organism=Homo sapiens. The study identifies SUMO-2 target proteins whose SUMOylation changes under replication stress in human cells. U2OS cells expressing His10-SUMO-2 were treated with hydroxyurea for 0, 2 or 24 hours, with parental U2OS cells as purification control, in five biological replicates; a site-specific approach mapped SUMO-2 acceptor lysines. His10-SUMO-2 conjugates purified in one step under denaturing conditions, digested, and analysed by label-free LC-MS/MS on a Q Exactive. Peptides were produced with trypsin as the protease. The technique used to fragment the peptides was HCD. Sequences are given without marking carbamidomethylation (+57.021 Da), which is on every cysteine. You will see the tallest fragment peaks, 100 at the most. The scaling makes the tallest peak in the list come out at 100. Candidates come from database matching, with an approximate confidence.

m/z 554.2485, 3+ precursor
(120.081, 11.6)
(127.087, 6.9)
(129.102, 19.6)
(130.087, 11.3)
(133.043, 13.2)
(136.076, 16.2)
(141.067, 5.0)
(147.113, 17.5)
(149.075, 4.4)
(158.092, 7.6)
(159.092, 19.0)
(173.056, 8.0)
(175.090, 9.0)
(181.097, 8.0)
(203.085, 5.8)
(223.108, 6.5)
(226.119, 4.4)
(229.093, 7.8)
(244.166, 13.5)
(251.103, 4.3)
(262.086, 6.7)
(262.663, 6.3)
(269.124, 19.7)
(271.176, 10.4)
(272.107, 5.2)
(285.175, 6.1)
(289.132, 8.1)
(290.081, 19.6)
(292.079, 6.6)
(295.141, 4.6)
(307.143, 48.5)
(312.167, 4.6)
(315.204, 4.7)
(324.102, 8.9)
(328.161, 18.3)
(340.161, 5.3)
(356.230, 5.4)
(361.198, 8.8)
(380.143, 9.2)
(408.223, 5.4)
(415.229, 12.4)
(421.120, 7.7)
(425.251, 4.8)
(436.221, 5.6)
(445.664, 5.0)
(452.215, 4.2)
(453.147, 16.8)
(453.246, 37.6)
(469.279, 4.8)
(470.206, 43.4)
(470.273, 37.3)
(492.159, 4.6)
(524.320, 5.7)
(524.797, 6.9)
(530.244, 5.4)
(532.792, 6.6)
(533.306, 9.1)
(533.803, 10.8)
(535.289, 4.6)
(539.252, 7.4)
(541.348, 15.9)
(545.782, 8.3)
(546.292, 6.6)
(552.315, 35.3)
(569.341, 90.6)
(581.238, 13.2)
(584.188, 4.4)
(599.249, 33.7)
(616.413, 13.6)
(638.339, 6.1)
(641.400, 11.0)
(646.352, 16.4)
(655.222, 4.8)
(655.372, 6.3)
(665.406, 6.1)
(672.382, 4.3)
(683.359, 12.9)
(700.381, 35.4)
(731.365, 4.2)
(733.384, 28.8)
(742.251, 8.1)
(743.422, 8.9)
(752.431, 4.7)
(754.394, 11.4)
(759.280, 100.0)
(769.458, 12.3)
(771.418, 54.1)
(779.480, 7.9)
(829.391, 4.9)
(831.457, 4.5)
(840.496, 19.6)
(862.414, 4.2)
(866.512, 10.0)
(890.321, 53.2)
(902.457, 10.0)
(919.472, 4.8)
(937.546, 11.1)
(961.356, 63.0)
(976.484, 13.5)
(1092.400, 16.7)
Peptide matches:
- KINNVMAMCEYCK (prob. 0.99)
Precursor error: -0.3 ppm; Organism: Homo sapiens; Observed mass: 1659.724 Da; Order not fixed by the main ion series: K1-N3
Marked peaks: 129.102 y1-H2O, 130.087 y1-NH3, 133.043 Imm-C(cam), 136.076 Imm-Y, 147.113 y1, 175.090 int MA-CO, 203.085 int MA, 229.093 int NN, 262.086 int CE-CO, 285.175 b5 2+, 289.132 y2-H2O, 290.081 int CE, 292.079 int MC, 307.143 y2, 324.102 int YC, 328.161 int NNV, 356.230 b3, 380.143 y5 2+, 421.120 int MCE, 445.664 y6 2+, 453.147 int CEY, 453.246 b4-NH3, 470.206 y3, 470.273 b4, 492.159 int AMCE, 541.348 a5, 552.315 b5-NH3, 569.341 b5, 581.238 y4-H2O, 584.188 int MCEY, 599.249 y4, 672.382 a6, 683.359 b6-NH3, 700.381 b6, 742.251 y5-NH3, 743.422 a7, 754.394 b7-NH3, 759.280 y5, 771.418 b7, 890.321 y6, 902.457 b8, 961.356 y7, 1092.400 y8